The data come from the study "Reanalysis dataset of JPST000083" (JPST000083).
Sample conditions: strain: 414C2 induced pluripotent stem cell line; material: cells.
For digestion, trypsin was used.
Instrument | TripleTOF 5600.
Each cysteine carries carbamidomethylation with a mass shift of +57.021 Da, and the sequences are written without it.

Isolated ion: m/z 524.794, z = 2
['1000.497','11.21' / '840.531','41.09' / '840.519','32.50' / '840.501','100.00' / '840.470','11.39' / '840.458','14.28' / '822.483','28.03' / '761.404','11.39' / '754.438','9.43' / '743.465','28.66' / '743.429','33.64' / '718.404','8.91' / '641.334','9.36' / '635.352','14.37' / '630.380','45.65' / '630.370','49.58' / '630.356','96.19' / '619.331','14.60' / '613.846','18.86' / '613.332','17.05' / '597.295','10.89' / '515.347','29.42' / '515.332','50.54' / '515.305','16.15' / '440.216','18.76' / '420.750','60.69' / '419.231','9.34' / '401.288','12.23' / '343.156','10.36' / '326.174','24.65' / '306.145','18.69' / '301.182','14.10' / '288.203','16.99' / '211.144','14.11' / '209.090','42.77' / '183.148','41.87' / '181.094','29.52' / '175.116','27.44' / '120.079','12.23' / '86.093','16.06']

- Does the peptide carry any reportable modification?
  Yes, the following: cyclisation to pyroglutamate on the N-terminus.

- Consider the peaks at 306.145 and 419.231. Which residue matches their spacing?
  The step is 113.086; leucine or isoleucine (L/I) has residue mass 113.084 and matches it.

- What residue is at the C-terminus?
  R, that is, arginine.

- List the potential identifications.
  {"(-17.03)-QPPIDNIIR": "near certain"}

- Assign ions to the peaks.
  175.116 (y1), 181.094 (a2), 183.148 (int. PI-CO), 209.090 (b2), 211.144 (int. PI), 288.203 (y2), 306.145 (b3), 401.288 (y3), 419.231 (b4), 420.750 (y7++), 440.216 (int. PIDN), 515.332 (y4), 613.332 (y5-NH3), 630.356 (y5), 743.429 (y6), 822.483 (y7-H2O), 840.501 (y7)

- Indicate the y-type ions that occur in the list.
  y1, y2, y3, y4, y5, y6 and y7.

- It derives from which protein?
  Importin subunit alpha-1 (KPNA2, P52292), residues 109 to 117.

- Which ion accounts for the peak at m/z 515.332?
  m/z 515.332 is labelled y4, which refers to the last 4 residues (NIIR), charge 1+.

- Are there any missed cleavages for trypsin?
  None.